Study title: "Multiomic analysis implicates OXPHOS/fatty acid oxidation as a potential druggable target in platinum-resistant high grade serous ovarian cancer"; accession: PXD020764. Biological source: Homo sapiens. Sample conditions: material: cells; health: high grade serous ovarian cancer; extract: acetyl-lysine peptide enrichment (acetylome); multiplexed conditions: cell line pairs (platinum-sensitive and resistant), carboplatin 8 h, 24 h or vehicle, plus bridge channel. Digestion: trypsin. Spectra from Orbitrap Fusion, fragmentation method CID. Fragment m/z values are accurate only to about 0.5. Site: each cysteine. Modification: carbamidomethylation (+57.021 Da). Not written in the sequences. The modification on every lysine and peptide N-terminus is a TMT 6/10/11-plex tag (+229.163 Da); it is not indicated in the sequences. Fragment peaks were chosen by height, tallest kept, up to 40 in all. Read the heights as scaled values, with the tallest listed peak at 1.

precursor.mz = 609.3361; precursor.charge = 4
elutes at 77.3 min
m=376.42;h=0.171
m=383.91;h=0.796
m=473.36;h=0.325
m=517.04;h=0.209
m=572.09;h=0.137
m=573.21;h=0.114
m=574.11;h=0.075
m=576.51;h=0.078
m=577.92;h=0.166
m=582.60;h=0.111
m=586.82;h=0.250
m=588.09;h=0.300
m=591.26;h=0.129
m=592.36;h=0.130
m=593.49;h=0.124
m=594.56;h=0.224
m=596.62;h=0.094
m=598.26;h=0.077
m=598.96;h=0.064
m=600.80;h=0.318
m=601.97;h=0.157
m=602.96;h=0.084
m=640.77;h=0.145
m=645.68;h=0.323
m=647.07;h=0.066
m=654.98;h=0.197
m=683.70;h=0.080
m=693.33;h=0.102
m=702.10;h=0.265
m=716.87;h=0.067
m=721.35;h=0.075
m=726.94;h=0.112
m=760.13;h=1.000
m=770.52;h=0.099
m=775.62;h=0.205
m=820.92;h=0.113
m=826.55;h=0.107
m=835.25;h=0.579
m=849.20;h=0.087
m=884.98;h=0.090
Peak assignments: 376.42 is y1, 473.36 is y2, 383.91 is y4++, 572.09 is y7++, 645.68 is y8++, 702.10 is y9++, 775.62 is y10++, 849.20 is y11++, 683.70 is y15+++, 517.04 is b7++, 647.07 is b9++, 726.94 is b10++, 770.52 is b11++, 835.25 is b12++, 654.98 is b14+++, 721.35 is b5-NH3
Shortlist:
1) RPPSAFFLFCSEHRPK (confidence 0.99)
Precursor error: +0.3 ppm
Matched intensity: 47%
Backbone bonds with an ion: 11 of 15
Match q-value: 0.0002
Species: Homo sapiens
Order taken from the database: P2-A5, H13-R14